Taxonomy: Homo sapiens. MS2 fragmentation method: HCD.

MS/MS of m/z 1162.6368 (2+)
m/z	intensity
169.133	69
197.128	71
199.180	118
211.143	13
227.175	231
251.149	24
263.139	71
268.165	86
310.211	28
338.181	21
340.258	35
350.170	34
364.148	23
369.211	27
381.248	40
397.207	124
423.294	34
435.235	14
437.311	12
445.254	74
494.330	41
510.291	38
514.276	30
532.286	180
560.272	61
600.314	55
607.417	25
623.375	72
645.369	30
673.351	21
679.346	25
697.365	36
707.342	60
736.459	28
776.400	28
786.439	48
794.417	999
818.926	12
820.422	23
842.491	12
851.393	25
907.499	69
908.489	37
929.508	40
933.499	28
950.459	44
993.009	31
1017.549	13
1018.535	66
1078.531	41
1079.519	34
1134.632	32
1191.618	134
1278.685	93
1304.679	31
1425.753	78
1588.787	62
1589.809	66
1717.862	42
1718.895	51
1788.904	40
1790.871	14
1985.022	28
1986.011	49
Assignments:
* 263.139 = y2
* 350.170 = y3
* 600.314 = y5
* 697.365 = y6
* 794.417 = y7
* 907.499 = y8
* 1134.632 = y10
* 1278.685 = y12
* 1425.753 = y13
* 1717.862 = y15
* 1788.904 = y16
* 1985.022 = y18
* 993.009 = y18++
* 227.175 = b2
* 340.258 = b3
* 437.311 = b4
* 607.417 = b6
* 736.459 = b7
* 679.346 = y6-H2O
* 776.400 = y7-H2O
* 1017.549 = y9-H2O
* 1018.535 = y9-NH3
* 199.180 = a2
* 169.133 = internal-PV-CO
* 197.128 = internal-PV
* 211.143 = internal-LP
* 251.149 = internal-HL
* 268.165 = internal-PVA
* 310.211 = internal-LPV
* 338.181 = internal-HLS
* 364.148 = internal-AEY
* 381.248 = internal-LPVA
* 397.207 = internal-PVAE
* 423.294 = internal-LLPV
* 435.235 = internal-PHLS
* 445.254 = internal-LPPH
* 532.286 = internal-PPHLS
* 560.272 = internal-PVAEY
* 707.342 = internal-PVAEYF
* 1986.011 = y18 iso1
Likeliest peptide: LLLPVAEYFSGVQLPPHLSPF - very strong, 99%
Theoretical neutral mass: 2323.2616 Da
Precursor error: -1.1 ppm
Bonds covered: 15 of 20
Protein: Pescadillo homolog (PES1, O00541)
Residues: 406-426
Species: Homo sapiens
Measured neutral mass: 2323.259 Da
Residues the ladder does not order: S10-G11, V12-Q13, H17-L18, P20-F21